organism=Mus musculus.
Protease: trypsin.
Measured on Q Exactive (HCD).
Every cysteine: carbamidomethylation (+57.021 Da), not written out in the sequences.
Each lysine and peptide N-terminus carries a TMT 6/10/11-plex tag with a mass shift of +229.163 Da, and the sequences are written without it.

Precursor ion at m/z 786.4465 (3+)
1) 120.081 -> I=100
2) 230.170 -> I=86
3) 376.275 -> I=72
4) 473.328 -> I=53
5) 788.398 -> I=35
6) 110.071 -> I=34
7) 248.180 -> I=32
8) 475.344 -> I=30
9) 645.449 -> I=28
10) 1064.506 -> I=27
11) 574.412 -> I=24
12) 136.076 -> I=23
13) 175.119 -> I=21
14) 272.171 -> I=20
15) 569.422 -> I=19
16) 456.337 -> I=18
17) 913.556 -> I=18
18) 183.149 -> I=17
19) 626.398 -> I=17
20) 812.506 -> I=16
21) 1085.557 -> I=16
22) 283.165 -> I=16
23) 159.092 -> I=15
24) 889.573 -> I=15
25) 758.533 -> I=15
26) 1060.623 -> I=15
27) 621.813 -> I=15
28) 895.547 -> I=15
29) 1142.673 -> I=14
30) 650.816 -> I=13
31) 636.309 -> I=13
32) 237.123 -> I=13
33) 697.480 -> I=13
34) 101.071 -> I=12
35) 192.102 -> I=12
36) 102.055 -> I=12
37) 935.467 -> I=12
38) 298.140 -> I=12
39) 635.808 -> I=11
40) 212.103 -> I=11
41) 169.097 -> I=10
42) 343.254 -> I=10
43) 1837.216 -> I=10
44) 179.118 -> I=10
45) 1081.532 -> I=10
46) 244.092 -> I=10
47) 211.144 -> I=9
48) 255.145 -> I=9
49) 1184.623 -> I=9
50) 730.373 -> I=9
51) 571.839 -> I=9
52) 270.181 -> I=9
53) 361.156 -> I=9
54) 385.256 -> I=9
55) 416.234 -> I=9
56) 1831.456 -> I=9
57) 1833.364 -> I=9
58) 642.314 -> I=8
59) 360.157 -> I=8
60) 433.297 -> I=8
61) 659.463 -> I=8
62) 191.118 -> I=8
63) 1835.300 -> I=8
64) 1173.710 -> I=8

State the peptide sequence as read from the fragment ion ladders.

The precursor at m/z 786.4465, charge 3+, has a neutral mass of 2356.318 Da.

Here is the y series, read from the C-terminus and starting from water plus a proton (19.018):
y1 175.119: +156.101 = R
y2 272.171: +97.052 = P
y3 385.256: +113.085 = L/I
y? 626.398: +241.142 = a gap consistent with L/I + Q
y? 1085.557: +459.159 = residues not identified by this step
y? 1184.623: +99.066 = V
The last y ion falls 1172.70 short of MH+, which corresponds to residues not identified by this step

Here is the b series, read from the N-terminus and starting from a proton (1.007):
b1 343.254: +342.247 = L/I with the terminal +229.16
b2 456.337: +113.083 = L/I
b3 569.422: +113.085 = L/I
b4 697.480: +128.058 = Q
b5 812.506: +115.026 = D
b6 913.556: +101.050 = T
b7 1060.623: +147.067 = F
b8 1173.710: +113.087 = L/I

What the steps support is LLLQDTFLV(459.159 Da)(241.142 Da)LPR; they leave the rest open. Leu and Ile weigh the same, so both are written L.

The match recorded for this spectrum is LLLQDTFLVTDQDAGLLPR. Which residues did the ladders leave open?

The gap of 459.159 is TDQD, calculated 459.160.
The gap of 241.142 is AGL, calculated 241.143.
The whole peptide comes to 2356.321 Da, against 2356.318 measured.

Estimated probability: 99%
Ion assignments: 175.119 y1, 272.171 y2, 385.256 y3, 626.398 y6, 1085.557 y10, 1184.623 y11, 343.254 b1, 456.337 b2, 569.422 b3, 697.480 b4, 812.506 b5, 913.556 b6, 1060.623 b7, 1173.710 b8, 255.145 y2-NH3, 895.547 b6-H2O, 244.092 int DAG, 101.071 immonium Q, 120.081 immonium F, 230.170 cleaved tag